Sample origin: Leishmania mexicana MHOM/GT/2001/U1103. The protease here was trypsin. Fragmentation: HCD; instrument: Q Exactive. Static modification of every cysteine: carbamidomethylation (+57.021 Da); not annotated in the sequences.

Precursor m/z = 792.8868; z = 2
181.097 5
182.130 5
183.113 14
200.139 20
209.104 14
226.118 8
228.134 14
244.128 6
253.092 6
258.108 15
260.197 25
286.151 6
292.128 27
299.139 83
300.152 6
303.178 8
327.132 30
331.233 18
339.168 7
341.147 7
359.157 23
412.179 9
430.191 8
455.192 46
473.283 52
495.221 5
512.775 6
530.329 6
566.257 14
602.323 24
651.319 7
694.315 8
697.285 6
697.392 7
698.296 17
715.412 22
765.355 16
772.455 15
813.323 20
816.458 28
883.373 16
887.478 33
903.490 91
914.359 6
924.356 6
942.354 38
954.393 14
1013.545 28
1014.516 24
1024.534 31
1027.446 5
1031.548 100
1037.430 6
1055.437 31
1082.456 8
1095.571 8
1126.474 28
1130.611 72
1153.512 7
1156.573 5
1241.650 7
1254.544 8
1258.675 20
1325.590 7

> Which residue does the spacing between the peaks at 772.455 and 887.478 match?
That is a gap of 115.023, so it matches aspartate (D) (residue mass 115.027).

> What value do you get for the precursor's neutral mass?
The value is 1583.759 Da, the product of (m/z − 1.00728) and 2.

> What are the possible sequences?
- TAADAMHDELAQALK (confident, 99%)

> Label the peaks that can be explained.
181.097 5 ?
182.130 5 ?
183.113 14 ?
200.139 20 ?
209.104 14 ?
226.118 8 b3-H2O
228.134 14 ?
244.128 6 b3
253.092 6 ?
258.108 15 AAD internal
260.197 25 y2
286.151 6 ?
292.128 27 ?
299.139 83 ?
300.152 6 ?
303.178 8 ?
327.132 30 ?
331.233 18 y3
339.168 7 ?
341.147 7 b4-H2O
359.157 23 b4
412.179 9 b5-H2O
430.191 8 b5
455.192 46 ?
473.283 52 ?
495.221 5 HDEL internal
512.775 6 y9++
530.329 6 y5
566.257 14 ?
602.323 24 ?
651.319 7 ?
694.315 8 ?
697.285 6 ?
697.392 7 ?
698.296 17 b7
715.412 22 ?
765.355 16 ?
772.455 15 y7
813.323 20 b8
816.458 28 ?
883.373 16 ?
887.478 33 y8
903.490 91 ?
914.359 6 ?
924.356 6 b9-H2O
942.354 38 b9
954.393 14 ?
1013.545 28 ?
1014.516 24 ?
1024.534 31 y9
1027.446 5 a10
1031.548 100 ?
1037.430 6 b10-H2O
1055.437 31 b10
1082.456 8 ?
1095.571 8 ?
1126.474 28 b11
1130.611 72 ?
1153.512 7 ?
1156.573 5 ?
1241.650 7 ?
1254.544 8 b12
1258.675 20 ?
1325.590 7 b13

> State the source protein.
Uncharacterized protein (LMXM_34_3110, E9B6J0), residues 39 to 53.

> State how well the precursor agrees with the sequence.
Error in ppm: -1.5 (calculated m/z 792.8880).

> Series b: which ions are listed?
b3, b4, b5, b7, b8, b9, b10, b11, b12 and b13.

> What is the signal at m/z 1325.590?
The peak at m/z 1325.590 is b13: the first 13 residues (TAADAMHDELAQA), charge 1+.